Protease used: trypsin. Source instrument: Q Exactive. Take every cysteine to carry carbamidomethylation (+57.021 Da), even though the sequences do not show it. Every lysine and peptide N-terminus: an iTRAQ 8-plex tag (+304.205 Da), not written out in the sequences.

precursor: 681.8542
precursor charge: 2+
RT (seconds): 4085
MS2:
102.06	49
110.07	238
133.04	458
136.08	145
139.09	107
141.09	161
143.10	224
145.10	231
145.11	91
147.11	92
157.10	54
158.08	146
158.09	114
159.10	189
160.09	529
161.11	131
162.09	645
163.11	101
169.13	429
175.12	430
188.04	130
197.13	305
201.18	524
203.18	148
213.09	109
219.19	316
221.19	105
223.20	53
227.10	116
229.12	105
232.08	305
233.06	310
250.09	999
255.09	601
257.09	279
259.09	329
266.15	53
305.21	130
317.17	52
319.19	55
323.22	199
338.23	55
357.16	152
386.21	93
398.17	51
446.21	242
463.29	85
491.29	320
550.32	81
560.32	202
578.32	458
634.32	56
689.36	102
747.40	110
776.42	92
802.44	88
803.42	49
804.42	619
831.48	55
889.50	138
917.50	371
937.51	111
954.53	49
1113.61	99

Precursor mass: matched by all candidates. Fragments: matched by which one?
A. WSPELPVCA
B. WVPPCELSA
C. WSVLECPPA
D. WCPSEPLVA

WSPELPVCA, option A. A count of matched b and y ions gives 7 for A, 1 for B, 2 for C and 1 for D.

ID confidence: 0.98
Matched peaks: [(102.06, "immonium E"), (133.04, "immonium C(cam)"), (232.08, "y2-H2O"), (250.09, "y2"), (357.16, "int. PVC"), (446.21, "y4"), (463.29, "a1"), (491.29, "b1"), (550.32, "a2"), (560.32, "b2-H2O"), (578.32, "b2"), (776.42, "a4"), (804.42, "b4"), (889.50, "a5"), (917.50, "b5"), (1113.61, "b7")]